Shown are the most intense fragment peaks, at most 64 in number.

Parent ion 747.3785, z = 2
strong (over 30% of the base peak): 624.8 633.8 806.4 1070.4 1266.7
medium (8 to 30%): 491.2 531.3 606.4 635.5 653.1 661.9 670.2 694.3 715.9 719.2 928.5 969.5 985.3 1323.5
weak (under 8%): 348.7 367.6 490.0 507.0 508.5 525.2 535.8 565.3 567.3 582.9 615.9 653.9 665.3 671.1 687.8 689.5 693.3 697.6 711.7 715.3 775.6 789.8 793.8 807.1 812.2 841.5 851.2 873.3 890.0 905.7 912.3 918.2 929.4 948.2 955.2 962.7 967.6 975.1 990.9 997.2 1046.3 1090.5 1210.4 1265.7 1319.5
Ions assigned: 491.2 is y4; 606.4 is y5; 719.2 is y6; 806.4 is y7; 969.5 is y8; 1070.4 is y9; 535.8 is y9++; 1266.7 is y11; 633.8 is y11++; 1323.5 is y12; 525.2 is b5; 1319.5 is b12; 624.8 is y11-H2O++; 670.2 is b6-H2O; 985.3 is b9-H2O
Proposed peptides:
* [Carbamidomethyl]-IGPVTYSLDGC[Carbamidomethyl]VR	85%
Formula: C64H104N18O21S | Calculated mass: 1492.7344 Da | Precursor error: +5.4 ppm | Species: Mus musculus

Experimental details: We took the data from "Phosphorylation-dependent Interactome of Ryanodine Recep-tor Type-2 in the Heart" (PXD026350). The biological source of the sample is Mus musculus. Sample details: material: heart ventricle lysate. Protease: trypsin. Instrument used: LTQ Orbitrap Discovery. Fragmentation used: CID. Expect fragment mass errors of up to 0.5 m/z.